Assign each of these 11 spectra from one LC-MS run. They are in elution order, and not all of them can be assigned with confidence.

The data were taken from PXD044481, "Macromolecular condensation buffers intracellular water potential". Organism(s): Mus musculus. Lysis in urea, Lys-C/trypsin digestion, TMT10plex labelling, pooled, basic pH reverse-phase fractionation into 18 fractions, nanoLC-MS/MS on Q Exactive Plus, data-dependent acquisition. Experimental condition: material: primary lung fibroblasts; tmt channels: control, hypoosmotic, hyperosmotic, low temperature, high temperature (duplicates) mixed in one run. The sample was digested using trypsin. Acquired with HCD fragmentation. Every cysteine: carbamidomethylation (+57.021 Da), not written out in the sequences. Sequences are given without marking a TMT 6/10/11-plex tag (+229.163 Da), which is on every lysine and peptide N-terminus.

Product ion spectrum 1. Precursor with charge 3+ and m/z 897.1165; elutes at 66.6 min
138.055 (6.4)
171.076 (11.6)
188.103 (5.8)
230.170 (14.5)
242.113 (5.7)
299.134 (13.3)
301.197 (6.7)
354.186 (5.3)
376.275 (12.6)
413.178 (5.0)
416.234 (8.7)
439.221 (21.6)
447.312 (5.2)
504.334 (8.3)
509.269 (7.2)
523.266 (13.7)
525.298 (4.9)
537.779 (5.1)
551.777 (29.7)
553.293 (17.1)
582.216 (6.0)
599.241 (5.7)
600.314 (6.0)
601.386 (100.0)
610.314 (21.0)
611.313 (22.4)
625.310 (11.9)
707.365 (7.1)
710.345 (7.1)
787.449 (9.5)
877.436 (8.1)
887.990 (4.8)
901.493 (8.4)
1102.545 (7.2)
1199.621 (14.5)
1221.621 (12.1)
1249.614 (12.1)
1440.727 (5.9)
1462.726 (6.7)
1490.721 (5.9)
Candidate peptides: {"GEHGPP[Oxidation]GPAGFP[Oxidation]GAP[Oxidation]GQNGEPGAK": 0.75}
Explained peaks:
376.275: y1
447.312: y2
504.334: y3
601.386: y4
301.197: y4²⁺
787.449: y6
901.493: y7
1199.621: y10
600.314: y10²⁺
1440.727: y13
416.234: b2
553.293: b3
610.314: b4
707.365: b5
354.186: b5²⁺
877.436: b7
439.221: b7²⁺
523.266: b9²⁺
1102.545: b10
551.777: b10²⁺
1249.614: b11
625.310: b11²⁺
710.345: b13²⁺
1490.721: b14
525.298: a3
1221.621: a11
1462.726: a14
171.076: internal-P[Oxidation]G
242.113: internal-P[Oxidation]GA
299.134: internal-P[Oxidation]GQ
413.178: internal-P[Oxidation]GQN
599.241: internal-P[Oxidation]GQNGE
230.170: cleaved tag

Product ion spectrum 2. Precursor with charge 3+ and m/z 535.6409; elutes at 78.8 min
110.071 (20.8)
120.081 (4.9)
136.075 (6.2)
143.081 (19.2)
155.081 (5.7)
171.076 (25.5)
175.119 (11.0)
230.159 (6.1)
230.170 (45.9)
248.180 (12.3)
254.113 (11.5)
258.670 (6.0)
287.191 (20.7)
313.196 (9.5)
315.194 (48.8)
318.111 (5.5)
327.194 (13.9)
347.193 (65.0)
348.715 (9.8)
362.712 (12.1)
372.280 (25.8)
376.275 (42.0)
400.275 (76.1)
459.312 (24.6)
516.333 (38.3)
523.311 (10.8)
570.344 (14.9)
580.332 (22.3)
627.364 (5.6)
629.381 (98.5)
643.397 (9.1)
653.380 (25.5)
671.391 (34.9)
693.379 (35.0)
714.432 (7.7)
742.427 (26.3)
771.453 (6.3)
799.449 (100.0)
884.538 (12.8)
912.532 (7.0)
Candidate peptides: {"GLP[Oxidation]GTAGLP[Oxidation]GM[Oxidation]K": 0.75}
Explained peaks:
376.275: y1
523.311: y2
580.332: y3
693.379: y4
347.193: y4²⁺
287.191: b1
400.275: b2
570.344: b4
671.391: b5
742.427: b6
799.449: b7
912.532: b8
459.312: y2-CH4SO
516.333: y3-CH4SO
629.381: y4-CH4SO
315.194: y4-CH4SO²⁺
653.380: b5-H2O
372.280: a2
643.397: a5
714.432: a6
771.453: a7
884.538: a8
143.081: internal-P[Oxidation]G-CO
171.076: internal-P[Oxidation]G
318.111: internal-P[Oxidation]GM[Oxidation]
230.170: cleaved tag

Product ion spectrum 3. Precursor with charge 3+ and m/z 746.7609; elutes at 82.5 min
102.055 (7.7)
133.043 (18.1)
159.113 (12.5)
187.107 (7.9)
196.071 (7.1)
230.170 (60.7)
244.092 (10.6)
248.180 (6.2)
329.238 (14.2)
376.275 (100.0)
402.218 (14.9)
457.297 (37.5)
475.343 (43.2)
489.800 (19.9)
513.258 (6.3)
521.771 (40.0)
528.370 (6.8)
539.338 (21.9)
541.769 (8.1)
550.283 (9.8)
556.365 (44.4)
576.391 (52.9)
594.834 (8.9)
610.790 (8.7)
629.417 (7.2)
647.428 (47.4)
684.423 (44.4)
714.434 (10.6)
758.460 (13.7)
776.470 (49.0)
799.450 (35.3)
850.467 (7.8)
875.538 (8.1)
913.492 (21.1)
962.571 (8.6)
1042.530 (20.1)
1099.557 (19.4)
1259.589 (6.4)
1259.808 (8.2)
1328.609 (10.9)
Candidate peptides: {"GDSPASSKPVSINYK picked at isotope +1": 0.25}
Explained peaks:
376.275: y1
539.338: y2
402.218: b2
594.834: b8²⁺
230.170: cleaved tag

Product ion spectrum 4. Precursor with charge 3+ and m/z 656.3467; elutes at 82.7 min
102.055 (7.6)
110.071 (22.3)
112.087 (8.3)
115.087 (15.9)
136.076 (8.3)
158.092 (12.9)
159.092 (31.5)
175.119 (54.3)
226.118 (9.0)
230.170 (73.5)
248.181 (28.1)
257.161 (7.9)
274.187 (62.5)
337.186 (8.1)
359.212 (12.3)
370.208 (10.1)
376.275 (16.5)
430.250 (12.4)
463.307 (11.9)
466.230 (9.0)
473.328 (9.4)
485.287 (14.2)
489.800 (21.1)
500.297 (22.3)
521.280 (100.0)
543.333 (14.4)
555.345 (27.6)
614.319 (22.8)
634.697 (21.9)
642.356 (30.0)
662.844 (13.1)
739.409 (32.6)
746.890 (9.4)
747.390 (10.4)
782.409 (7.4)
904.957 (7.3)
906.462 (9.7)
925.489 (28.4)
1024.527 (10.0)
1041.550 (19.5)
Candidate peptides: {"SVRPQEDWPPAAEVR picked at isotope +1": 0.99}
Elemental formula: C84[13C]4H137N24[15N]O26; Calculated monoisotopic mass: 1965.0271 Da; Protein's organism: Mus musculus
Explained peaks:
175.119: y1
274.187: y2
642.356: y6
739.409: y7
370.208: y7²⁺
925.489: y8
1041.550: b7
521.280: b7²⁺
614.319: b8²⁺
662.844: b9²⁺
746.890: b11²⁺
782.409: b12²⁺
158.092: y1-NH3
257.161: y2-NH3
555.345: b3-NH3
1024.527: b7-NH3
226.118: internal-PQ
337.186: internal-PPAA
466.230: internal-PPAAE
102.055: imm(E)
112.087: imm(R-NH3)
159.092: imm(W)
230.170: cleaved tag
747.390: b11²⁺ 13C

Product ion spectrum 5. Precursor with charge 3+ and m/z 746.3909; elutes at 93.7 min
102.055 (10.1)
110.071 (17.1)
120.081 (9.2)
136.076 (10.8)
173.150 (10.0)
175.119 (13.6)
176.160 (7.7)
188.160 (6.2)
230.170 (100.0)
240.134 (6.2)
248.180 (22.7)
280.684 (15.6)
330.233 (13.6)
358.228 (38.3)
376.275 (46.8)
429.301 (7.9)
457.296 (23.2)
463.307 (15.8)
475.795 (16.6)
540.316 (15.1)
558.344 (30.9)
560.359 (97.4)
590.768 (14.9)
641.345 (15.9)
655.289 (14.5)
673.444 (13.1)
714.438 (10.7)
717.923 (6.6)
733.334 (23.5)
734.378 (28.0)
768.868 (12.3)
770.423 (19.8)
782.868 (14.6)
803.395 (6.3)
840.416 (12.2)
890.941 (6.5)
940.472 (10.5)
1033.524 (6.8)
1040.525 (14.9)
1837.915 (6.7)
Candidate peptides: unidentified

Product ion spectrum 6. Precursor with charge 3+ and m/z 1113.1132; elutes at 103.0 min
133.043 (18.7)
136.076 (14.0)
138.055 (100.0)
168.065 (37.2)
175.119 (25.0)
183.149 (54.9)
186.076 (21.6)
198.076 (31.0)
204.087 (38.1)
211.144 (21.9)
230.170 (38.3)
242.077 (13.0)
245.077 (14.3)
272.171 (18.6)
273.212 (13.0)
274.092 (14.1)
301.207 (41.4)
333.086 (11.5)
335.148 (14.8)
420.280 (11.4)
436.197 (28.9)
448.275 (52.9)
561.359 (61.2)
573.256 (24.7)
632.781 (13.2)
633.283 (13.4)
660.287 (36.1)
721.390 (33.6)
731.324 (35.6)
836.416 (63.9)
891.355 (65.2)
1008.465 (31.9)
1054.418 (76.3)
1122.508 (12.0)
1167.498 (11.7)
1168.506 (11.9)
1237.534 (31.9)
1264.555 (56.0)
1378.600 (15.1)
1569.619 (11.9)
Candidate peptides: {"AFLCDGDNDCGDGSDENPIYCASHTCR picked at isotope +2": 0.95}
Elemental formula: C130[13C]4H200N39[15N]O52S4; Calculated monoisotopic mass: 3334.3223 Da; Protein's organism: Mus musculus
Explained peaks:
175.119: y1
335.148: y2
436.197: y3
573.256: y4
660.287: y5
731.324: y6
891.355: y7
1054.418: y8
1167.498: y9
1264.555: y10
632.781: y10²⁺
1378.600: y11
301.207: b1
448.275: b2
561.359: b3
721.390: b4
836.416: b5
1008.465: b7
1122.508: b8
1237.534: b9
1569.619: b12
273.212: a1
420.280: a2
183.149: internal-PI-CO
211.144: internal-PI
245.077: internal-DE
333.086: internal-CDG
133.043: imm(C(cam))
136.076: imm(Y)
230.170: cleaved tag
633.283: y10²⁺ 13C
1168.506: y9 13C

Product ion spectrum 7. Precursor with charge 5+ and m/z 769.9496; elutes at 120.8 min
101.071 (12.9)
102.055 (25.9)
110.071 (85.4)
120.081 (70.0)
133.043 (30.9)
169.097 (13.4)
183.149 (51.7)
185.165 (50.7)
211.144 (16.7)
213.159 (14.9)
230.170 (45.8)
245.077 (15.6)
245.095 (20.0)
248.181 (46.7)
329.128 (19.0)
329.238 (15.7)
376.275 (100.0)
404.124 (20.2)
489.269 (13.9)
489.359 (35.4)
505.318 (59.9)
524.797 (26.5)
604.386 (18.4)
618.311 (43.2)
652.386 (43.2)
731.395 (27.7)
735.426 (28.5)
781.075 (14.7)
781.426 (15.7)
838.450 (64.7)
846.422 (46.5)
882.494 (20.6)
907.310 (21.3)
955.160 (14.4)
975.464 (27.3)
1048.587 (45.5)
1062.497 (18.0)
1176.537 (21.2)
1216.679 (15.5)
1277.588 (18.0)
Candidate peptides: {"VCELDESNTPM[Oxidation]CVCQDPTSCPAPIGEFEK picked at isotope +1": 0.60, "VCELDESNTPMCVCQDP[Oxidation]TSCPAPIGEFEK picked at isotope +1": 0.15, "VCELDESNTP[Oxidation]MCVCQDPTSCPAPIGEFEK picked at isotope +1": 0.15}
The doubt is over which residue is modified.
Protein's organism: Mus musculus
Explained peaks for the leading candidate:
376.275: y1
505.318: y2
652.386: y3
781.426: y4
838.450: y5
1048.587: y7
524.797: y7²⁺
1216.679: y9
329.238: b1
489.269: b2
618.311: b3
731.395: b4
846.422: b5
975.464: b6
1062.497: b7
1176.537: b8
1277.588: b9
169.097: internal-PA
183.149: internal-PI-CO
211.144: internal-PI
245.077: internal-DE
245.095: internal-PM[Oxidation]
329.128: internal-CPA
404.124: internal-CQD
101.071: imm(Q)
102.055: imm(E)
120.081: imm(F)
133.043: imm(C(cam))
230.170: cleaved tag

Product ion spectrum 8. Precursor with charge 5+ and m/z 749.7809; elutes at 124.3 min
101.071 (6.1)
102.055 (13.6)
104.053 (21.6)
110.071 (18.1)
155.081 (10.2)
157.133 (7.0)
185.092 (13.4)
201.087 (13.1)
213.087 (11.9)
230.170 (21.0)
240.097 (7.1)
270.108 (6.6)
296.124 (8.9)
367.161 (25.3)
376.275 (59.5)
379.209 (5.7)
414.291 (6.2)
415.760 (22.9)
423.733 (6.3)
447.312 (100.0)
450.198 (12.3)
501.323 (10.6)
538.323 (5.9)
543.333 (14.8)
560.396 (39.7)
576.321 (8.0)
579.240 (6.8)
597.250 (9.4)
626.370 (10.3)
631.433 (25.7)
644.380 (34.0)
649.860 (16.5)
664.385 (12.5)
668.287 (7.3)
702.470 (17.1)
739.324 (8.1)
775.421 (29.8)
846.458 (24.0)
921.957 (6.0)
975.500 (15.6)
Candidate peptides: {"ALETMAEQTTDVVHSPSTDTTPGPDTEAALAK picked at isotope +2": 0.90}
Elemental formula: C153[13C]8H262N38[15N]2O59S; Calculated monoisotopic mass: 3741.8661 Da; Protein's organism: Mus musculus
Explained peaks:
376.275: y1
447.312: y2
560.396: y3
631.433: y4
702.470: y5
649.860: y11²⁺
414.291: b2
543.333: b3
644.380: b4
775.421: b5
846.458: b6
975.500: b7
921.957: b15²⁺
626.370: b4-H2O
155.081: internal-PG
185.092: internal-SP
201.087: internal-AE
213.087: internal-PD
270.108: internal-GPD
367.161: internal-PGPD
597.250: internal-PGPDTE
101.071: imm(Q)
102.055: imm(E)
104.053: imm(M)
110.071: imm(H)
230.170: cleaved tag

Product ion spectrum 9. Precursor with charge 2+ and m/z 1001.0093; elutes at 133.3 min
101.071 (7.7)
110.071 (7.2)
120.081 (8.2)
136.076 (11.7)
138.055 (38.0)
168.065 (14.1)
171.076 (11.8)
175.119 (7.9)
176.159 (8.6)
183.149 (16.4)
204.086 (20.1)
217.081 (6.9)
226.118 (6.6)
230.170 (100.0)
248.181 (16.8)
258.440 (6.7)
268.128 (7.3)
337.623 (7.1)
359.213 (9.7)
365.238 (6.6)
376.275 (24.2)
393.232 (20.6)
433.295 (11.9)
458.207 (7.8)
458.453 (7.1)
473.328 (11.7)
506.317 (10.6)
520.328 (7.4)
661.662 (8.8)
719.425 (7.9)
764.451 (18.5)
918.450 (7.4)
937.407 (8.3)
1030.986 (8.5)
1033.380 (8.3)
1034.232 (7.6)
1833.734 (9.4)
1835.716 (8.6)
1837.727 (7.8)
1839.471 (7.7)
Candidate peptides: {"EGPNYQWMPFSGK picked at isotope +2": 0.99}
Elemental formula: C87[13C]8H137N19[15N]2O24S; Calculated monoisotopic mass: 1998.0075 Da; Protein's organism: Mus musculus
Explained peaks:
376.275: y1
433.295: y2
520.328: y3
764.451: y5
359.213: b1
918.450: b6
101.071: imm(Q)
120.081: imm(F)
136.076: imm(Y)
230.170: cleaved tag

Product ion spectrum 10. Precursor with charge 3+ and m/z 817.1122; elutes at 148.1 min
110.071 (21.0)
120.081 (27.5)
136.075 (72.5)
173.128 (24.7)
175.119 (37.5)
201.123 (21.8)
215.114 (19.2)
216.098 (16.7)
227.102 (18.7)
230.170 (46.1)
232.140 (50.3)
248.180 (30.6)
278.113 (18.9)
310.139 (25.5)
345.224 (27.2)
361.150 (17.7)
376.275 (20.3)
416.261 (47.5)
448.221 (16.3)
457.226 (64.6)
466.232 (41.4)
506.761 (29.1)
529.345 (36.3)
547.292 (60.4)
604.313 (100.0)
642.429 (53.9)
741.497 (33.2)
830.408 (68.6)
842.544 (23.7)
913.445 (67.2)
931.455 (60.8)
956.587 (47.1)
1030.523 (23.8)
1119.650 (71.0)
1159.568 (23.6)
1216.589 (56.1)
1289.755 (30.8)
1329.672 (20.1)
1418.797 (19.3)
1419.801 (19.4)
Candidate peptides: {"STEGPETVEGIYNTVLLAIGR picked at isotope +1": 0.99}
Elemental formula: C105[13C]4H179N26[15N]O36; Calculated monoisotopic mass: 2447.3111 Da; Protein's organism: Mus musculus
Explained peaks:
175.119: y1
232.140: y2
345.224: y3
416.261: y4
529.345: y5
642.429: y6
741.497: y7
842.544: y8
956.587: y9
1119.650: y10
1289.755: y12
1418.797: y13
547.292: b3
604.313: b4
830.408: b6
931.455: b7
1030.523: b8
1159.568: b9
1216.589: b10
1329.672: b11
215.114: y2-NH3
913.445: b7-H2O
173.128: internal-TV-CO
201.123: internal-TV
216.098: internal-NT
227.102: internal-PE
278.113: internal-YN
448.221: internal-GIYN
136.075: imm(Y)
230.170: cleaved tag
1419.801: y13 13C

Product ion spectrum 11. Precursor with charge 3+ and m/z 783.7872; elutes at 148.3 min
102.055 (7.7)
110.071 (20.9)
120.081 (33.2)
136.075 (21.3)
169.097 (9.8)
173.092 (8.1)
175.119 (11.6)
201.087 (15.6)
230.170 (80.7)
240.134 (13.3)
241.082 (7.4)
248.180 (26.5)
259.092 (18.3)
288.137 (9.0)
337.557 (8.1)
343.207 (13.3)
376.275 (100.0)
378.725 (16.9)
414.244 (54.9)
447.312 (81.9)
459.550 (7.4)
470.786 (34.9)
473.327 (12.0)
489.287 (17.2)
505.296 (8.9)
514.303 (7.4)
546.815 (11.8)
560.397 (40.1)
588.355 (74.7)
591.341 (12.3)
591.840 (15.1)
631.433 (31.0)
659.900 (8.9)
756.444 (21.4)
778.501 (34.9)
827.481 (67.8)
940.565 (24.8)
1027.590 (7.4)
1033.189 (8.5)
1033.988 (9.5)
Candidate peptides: {"ASTVPAAISTAEEIFAIAK picked at isotope +1": 0.99}
Elemental formula: C101[13C]8H180N22[15N]2O32; Calculated monoisotopic mass: 2347.3405 Da; Protein's organism: Mus musculus
Explained peaks:
376.275: y1
447.312: y2
560.397: y3
631.433: y4
778.501: y5
489.287: b3
588.355: b4
756.444: b6
827.481: b7
940.565: b8
1027.590: b9
169.097: internal-PA
173.092: internal-TA
201.087: internal-AE
240.134: internal-PAA
241.082: internal-EE-H2O
259.092: internal-EE
102.055: imm(E)
120.081: imm(F)
230.170: cleaved tag